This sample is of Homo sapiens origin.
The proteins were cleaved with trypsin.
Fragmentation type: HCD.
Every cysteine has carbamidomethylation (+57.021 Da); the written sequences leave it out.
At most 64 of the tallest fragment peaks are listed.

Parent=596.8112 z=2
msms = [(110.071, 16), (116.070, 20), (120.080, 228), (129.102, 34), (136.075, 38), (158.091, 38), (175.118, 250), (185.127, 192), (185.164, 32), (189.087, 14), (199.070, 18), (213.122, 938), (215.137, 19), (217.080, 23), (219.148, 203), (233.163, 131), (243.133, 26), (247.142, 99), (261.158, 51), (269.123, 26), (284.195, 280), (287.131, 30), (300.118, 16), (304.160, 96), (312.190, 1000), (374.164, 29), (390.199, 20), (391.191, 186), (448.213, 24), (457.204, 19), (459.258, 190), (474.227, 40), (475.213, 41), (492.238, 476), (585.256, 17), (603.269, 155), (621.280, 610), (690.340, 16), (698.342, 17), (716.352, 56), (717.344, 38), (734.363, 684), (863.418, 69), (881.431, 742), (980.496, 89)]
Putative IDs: {"(ac)-GIVFLETSER": "99%"}
Formula: C53H85N13O18
Monoisotopic mass: 1191.6136 Da
Precursor mass error: -4.8 ppm
Bond coverage: 8 of 9
Organism: Homo sapiens
Order not fixed by the main ion series: G1-I2
Assignments: 120.080 = imm. F; 158.091 = y1-NH3; 175.118 = y1; 185.127 = a2; 189.087 = internal-TS; 199.070 = internal-SE-H2O; 213.122 = b2; 215.137 = internal-LE-CO; 217.080 = internal-SE; 219.148 = internal-VF-CO; 233.163 = internal-FL-CO; 243.133 = internal-LE; 247.142 = internal-VF; 261.158 = internal-FL; 284.195 = a3; 287.131 = y2-NH3; 304.160 = y2; 312.190 = b3; 374.164 = y3-NH3; 390.199 = internal-FLE; 391.191 = y3; 459.258 = b4; 474.227 = y4-H2O; 475.213 = y4-NH3; 492.238 = y4; 603.269 = y5-H2O; 621.280 = y5; 716.352 = y6-H2O; 734.363 = y6; 863.418 = y7-H2O; 881.431 = y7; 980.496 = y8